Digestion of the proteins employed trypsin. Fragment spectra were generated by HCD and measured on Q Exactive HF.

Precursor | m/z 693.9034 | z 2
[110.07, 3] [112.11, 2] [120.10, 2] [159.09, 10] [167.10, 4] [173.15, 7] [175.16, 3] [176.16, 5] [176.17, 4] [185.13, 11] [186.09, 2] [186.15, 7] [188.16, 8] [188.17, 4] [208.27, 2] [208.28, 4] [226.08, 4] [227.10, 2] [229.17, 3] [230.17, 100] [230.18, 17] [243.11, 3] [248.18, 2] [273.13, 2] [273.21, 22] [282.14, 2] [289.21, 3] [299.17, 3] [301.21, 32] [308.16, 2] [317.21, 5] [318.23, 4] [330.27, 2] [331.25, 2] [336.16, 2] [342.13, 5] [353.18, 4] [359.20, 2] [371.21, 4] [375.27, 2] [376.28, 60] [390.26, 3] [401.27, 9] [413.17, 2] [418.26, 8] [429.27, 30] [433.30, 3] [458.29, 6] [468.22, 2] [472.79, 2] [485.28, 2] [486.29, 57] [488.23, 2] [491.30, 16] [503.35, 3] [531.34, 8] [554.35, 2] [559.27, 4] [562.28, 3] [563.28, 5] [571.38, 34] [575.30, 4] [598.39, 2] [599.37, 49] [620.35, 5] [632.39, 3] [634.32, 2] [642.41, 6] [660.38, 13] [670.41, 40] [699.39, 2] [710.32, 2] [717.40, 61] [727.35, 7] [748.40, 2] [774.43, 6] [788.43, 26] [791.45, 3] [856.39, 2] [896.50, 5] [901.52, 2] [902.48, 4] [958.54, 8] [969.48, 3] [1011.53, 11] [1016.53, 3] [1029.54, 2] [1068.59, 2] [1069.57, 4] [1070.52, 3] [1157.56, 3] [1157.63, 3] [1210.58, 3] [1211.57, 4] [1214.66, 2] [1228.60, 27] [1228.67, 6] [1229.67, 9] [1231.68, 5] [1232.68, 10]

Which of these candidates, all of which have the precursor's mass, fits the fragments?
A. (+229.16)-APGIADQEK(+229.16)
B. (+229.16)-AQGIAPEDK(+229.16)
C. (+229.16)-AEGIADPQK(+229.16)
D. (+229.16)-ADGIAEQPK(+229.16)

B
The b and y ion matches total 4 for A, 15 for B, 3 for C and 4 for D.

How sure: secure
Assigned peaks: internal IA 185.13; internal QG 186.09; internal PE 227.10; cleaved tag 230.17; a1 273.21; internal QGI 299.17; b1 301.21; internal PED 342.13; y4 2+ 359.20; y1 376.28; a2 401.27; internal APED 413.17; b2 429.27; a3 458.29; b3 486.29; y2 491.30; a4 571.38; b4 599.37; y3 620.35; a5 642.41; b5 670.41; y4-H2O 699.39; y4 717.40; y5 788.43; b7 896.50; y6 901.52; y7 958.54; b8 1011.53; y8-H2O 1068.59; y8-NH3 1069.57